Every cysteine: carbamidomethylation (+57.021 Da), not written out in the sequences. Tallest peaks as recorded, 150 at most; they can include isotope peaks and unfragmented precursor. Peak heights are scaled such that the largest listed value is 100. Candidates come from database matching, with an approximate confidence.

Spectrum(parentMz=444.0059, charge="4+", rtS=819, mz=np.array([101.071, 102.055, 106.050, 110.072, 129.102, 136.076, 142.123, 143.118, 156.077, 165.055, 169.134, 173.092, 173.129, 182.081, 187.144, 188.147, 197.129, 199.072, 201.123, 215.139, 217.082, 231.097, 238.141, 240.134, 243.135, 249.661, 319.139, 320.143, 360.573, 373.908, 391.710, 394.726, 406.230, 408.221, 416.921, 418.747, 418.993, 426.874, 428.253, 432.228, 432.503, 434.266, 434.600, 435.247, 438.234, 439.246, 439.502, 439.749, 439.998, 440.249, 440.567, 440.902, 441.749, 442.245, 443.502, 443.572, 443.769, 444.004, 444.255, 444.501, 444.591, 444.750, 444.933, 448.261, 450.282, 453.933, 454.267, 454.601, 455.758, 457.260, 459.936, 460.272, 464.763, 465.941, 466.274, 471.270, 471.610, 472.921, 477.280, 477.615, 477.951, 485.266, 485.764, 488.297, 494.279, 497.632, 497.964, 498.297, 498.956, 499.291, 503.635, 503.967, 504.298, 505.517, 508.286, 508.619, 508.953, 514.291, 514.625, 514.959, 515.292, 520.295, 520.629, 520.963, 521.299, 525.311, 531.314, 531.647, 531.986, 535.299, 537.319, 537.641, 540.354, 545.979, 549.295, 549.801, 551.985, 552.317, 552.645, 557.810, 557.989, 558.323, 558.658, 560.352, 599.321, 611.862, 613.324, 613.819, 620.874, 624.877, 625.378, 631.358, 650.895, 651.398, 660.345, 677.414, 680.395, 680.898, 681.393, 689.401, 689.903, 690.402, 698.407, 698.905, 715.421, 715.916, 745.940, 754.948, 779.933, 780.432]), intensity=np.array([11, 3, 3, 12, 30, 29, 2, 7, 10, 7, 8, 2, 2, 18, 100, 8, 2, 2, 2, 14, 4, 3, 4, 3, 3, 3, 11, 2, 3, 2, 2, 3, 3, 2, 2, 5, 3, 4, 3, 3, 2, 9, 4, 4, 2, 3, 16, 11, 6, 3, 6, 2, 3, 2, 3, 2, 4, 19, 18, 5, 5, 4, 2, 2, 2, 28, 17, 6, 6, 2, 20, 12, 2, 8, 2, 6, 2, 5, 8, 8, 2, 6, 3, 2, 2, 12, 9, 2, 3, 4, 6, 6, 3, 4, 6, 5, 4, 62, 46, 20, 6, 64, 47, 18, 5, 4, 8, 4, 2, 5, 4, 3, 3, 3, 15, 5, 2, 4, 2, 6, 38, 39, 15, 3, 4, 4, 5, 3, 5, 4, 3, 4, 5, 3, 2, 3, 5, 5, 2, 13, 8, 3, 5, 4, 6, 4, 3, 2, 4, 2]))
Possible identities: {"TLEEKRKEKAKIHY": "near certain, 99%"}
Modified residues: none; Elemental formula: C79H133N23O23; Calculated mass: 1771.9945 Da; Mass error: +0.0 ppm; Explained intensity: 47%; Bonds covered: 8 of 13; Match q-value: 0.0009
Ions assigned: 182.081 [y1]; 319.139 [y2]; 432.228 [y3]; 631.358 [y5]; 650.895 [y10 2+]; 434.266 [y10 3+]; 715.421 [y11 2+]; 477.280 [y11 3+]; 779.933 [y12 2+]; 520.295 [y12 3+]; 557.989 [y13 3+]; 418.747 [y13 4+]; 215.139 [b2]; 531.314 [b13 3+]; 197.129 [b2-H2O]; 187.144 [a2]; 439.502 [prec-H2O 4+]; 439.749 [prec-NH3 4+]; 444.004 [prec 4+]; 243.135 [int. LE]; 450.282 [int. AKIH]; 102.055 [imm(E)]; 110.072 [imm(H)]; 136.076 [imm(Y)]; 188.147 [a2 isotope]; 320.143 [y2 isotope]; 434.600 [y10 3+ isotope]; 439.998 [prec-NH3 4+ isotope]; 440.249 [prec-NH3 4+ 2nd isotope]; 444.255 [prec 4+ isotope]; 477.615 [y11 3+ isotope]; 477.951 [y11 3+ 2nd isotope]; 520.629 [y12 3+ isotope]; 520.963 [y12 3+ 2nd isotope]; 521.299 [y12 3+ 3rd isotope]; 531.647 [b13 3+ isotope]; 531.986 [b13 3+ 2nd isotope]; 558.323 [y13 3+ isotope]; 558.658 [y13 3+ 2nd isotope]; 651.398 [y10 2+ isotope]; 780.432 [y12 2+ isotope]

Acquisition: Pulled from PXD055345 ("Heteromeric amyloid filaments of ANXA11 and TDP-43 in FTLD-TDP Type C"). The sample under study is from Homo sapiens. For digestion, chymotrypsin was used. Acquired on Q Exactive Plus with HCD.